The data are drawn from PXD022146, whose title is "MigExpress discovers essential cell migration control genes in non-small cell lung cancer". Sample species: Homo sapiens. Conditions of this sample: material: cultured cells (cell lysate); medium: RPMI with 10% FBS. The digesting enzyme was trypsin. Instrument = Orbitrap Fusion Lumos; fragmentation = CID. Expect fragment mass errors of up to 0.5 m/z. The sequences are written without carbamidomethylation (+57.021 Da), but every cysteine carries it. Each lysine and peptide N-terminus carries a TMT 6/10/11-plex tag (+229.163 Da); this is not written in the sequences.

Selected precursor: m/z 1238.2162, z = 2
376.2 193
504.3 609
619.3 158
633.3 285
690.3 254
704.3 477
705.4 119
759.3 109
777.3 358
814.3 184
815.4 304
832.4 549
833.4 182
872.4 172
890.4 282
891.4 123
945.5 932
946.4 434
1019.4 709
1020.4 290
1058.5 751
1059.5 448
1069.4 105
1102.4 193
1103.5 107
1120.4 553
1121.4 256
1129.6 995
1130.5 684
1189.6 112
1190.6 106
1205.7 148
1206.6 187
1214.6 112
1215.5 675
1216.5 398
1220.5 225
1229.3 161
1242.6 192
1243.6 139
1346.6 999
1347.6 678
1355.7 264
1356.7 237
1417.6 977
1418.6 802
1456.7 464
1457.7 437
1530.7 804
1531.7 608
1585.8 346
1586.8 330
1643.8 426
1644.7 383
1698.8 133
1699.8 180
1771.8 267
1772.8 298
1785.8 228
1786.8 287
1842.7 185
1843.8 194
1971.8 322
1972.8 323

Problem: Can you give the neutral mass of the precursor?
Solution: The calculation (m/z − 1.00728) × 2 returns 2474.418 Da.

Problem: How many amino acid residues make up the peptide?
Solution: A total of 20 residues.

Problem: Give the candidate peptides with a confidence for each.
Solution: QSSSASLETLLALLQAEGAK
Estimated probability: 99%

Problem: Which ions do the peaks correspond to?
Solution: 1346.6 is b11 | 1129.6 is y9 | 1417.6 is b12 | 945.5 is y7 | 1530.7 is b13 | 1418.6 is b12 isotope | 1058.5 is y8 | 1019.4 is b8 | 1130.5 is y9 isotope | 1347.6 is b11 isotope | 1215.5 is b10-H2O | 504.3 is y3 | 1531.7 is b13 isotope | 1120.4 is b9 | 832.4 is y6 | 704.3 is y5 | 1456.7 is y12 | 1059.5 is y8 isotope | 1457.7 is y12 isotope | 946.4 is y7 isotope | 1643.8 is b14 | 1216.5 is b10-H2O isotope | 1644.7 is b14 isotope | 777.3 is b6 | 1585.8 is y13 | 1586.8 is y13 isotope | 815.4 is y6-NH3 | 1772.8 is b15 isotope | 1020.4 is b8 isotope | 633.3 is y4 | 890.4 is b7 | 1771.8 is b15 | 1355.7 is y11 | 1121.4 is b9 isotope | 690.3 is b5 | 1356.7 is y11 isotope | 1102.4 is b9-H2O | 376.2 is y1 | 1242.6 is y10 | 814.3 is y6-H2O | 833.4 is y6 isotope | 872.4 is b7-H2O | 1229.3 is precursor-H2O 2+ | 619.3 is b4 | 1243.6 is y10 isotope | 1698.8 is y14 | 891.4 is b7 isotope | 705.4 is y5 isotope | 759.3 is b6-H2O

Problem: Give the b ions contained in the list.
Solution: b4, b5, b6, b7, b8, b9, b11, b12, b13, b14 and b15.

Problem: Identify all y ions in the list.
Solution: y1, y3, y4, y5, y6, y7, y8, y9, y10, y11, y12, y13 and y14.

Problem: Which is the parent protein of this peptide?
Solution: Vacuolar protein sorting-associated protein 37B (VPS37B, Q9H9H4), residues 97 to 116.

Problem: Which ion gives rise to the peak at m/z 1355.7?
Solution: The signal at m/z 1355.7 is annotated y11: the last 11 residues (LLALLQAEGAK), charge 1+.